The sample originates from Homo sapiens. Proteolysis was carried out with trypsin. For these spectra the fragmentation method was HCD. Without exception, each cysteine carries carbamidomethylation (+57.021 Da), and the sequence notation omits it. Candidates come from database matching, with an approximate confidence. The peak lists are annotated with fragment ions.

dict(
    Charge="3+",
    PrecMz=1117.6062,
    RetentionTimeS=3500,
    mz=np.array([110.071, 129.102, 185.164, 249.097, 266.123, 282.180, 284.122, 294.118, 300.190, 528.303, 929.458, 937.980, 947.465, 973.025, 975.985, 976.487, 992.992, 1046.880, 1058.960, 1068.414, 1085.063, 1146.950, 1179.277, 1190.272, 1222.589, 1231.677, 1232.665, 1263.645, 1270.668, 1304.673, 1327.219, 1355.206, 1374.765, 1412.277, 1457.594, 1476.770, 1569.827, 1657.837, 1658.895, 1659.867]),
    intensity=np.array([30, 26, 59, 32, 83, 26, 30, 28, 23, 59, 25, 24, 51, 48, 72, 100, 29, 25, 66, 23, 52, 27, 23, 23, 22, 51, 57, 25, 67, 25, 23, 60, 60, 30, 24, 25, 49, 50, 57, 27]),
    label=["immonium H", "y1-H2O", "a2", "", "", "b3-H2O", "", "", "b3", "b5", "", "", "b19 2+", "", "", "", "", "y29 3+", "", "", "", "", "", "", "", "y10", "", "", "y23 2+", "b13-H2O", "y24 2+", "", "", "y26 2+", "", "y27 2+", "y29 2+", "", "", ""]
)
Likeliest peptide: VISVELGLDN[Deamidated]GHSAIQTGTLILEEIETIKEK
Match probability: 70%
Alternatives: VISVELGLDNGHSAIQ[Deamidated]TGTLILEEIETIKEK - 10%; VISVELGLDNGHSAIQTGTLILEEIETIKEK picked at isotope +1 - 5%
Source protein: A-kinase anchor protein 5 (AKAP5, P24588)
Protein's organism: Homo sapiens